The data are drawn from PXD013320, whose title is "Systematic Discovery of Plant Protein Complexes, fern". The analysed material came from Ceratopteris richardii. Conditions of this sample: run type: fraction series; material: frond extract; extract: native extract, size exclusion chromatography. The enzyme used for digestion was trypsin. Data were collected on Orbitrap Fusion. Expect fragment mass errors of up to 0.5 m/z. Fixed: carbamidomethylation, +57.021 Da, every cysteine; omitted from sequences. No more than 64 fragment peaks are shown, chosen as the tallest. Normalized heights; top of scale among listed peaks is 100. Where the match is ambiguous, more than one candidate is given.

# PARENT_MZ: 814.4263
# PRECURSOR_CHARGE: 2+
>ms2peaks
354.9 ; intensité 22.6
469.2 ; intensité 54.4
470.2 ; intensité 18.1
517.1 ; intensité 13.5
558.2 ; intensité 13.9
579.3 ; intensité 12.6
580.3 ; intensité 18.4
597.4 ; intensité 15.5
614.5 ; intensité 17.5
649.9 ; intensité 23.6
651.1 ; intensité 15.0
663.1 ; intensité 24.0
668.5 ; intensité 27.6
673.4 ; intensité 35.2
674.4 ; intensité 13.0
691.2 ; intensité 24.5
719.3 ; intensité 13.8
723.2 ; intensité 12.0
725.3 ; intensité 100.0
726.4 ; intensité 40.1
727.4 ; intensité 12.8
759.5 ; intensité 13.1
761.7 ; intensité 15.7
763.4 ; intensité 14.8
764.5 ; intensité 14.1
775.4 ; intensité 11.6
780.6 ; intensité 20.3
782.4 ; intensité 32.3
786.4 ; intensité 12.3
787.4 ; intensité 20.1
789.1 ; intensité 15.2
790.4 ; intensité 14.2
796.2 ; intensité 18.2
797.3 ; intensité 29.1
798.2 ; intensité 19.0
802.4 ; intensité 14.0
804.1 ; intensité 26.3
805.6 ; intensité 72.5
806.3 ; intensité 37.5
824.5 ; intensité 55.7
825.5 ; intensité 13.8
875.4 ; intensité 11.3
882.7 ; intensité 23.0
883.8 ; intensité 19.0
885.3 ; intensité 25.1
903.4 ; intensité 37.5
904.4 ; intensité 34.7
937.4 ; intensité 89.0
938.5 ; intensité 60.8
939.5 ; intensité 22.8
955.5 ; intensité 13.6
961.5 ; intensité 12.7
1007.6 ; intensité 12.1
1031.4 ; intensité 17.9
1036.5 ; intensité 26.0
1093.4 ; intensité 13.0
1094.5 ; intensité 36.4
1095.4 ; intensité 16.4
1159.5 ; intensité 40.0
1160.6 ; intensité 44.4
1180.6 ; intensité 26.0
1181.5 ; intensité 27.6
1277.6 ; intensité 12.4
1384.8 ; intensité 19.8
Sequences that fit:
* FGDGASGVIVGAQPQPK (99%)
PTMs: none
Formula: C72H114N20O23
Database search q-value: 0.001
Protein's organism: Ceratopteris richardii
Neutral mass: 1626.838 Da
Cleavage: one end was not made by the enzyme
Residues whose order the peaks leave open: F1-A5, S6-G7, P14-Q15, P16-K17
Peak annotations: y4 (469.2), y5 (597.4), y6 (668.5), y7 (725.3), y8 (824.5), y9 (937.4), y10 (1036.5), y12 (1180.6), b8 (691.2), b10 (903.4), b12 (1031.4), b13 (1159.5), b15 (1384.8), y5-H2O (579.3), b6-H2O (517.1), a10 (875.4), precursor-H2O(2+) (805.6), y4 iso1 (470.2), y7 iso1 (726.4), y8 iso1 (825.5), y9 iso1 (938.5)